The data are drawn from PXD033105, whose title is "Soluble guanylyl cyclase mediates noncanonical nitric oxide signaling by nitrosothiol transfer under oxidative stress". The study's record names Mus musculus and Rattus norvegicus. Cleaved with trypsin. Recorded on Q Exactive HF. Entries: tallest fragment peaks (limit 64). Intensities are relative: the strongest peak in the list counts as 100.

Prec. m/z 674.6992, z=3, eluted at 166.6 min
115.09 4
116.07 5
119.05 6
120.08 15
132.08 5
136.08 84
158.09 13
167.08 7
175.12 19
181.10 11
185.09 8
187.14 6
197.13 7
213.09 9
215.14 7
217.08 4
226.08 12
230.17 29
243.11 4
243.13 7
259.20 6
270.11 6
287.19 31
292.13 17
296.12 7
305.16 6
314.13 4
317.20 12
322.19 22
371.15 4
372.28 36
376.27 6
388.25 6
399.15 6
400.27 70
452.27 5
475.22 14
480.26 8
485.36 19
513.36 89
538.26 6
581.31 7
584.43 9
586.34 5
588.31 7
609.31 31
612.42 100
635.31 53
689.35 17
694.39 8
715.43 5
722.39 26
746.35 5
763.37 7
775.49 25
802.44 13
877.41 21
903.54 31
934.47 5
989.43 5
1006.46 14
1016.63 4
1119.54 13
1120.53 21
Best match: (tmt)-GLIVYQLENQPSEFR - secure
Monoisotopic mass: 2021.0785 Da
Error: -1.3 ppm
Intensity explained: 74%
Bonds covered: 13 of 14
Measured neutral mass: 2021.076 Da
Residues whose order the peaks leave open: S12-E13
Ions assigned: 120.08 -> imm(F), 136.08 -> imm(Y), 158.09 -> y1-NH3, 167.08 -> int(PS-H2O), 175.12 -> y1, 185.09 -> int(PS), 215.14 -> int(LE-CO), 217.08 -> int(SE), 230.17 -> tag ion, 243.11 -> int(NQ), 243.13 -> int(LE), 259.20 -> a1, 287.19 -> b1, 292.13 -> int(YQ), 296.12 -> int(PSE-H2O), 305.16 -> y2-NH3, 314.13 -> int(PSE), 322.19 -> y2, 372.28 -> a2, 400.27 -> b2, 485.36 -> a3, 513.36 -> b3, 538.26 -> y4, 584.43 -> a4, 612.42 -> b4, 635.31 -> y5, 746.35 -> y6-NH3, 763.37 -> y6, 775.49 -> b5, 877.41 -> y7, 903.54 -> b6, 989.43 -> y8-NH3, 1006.46 -> y8, 1016.63 -> b7, 1119.54 -> y9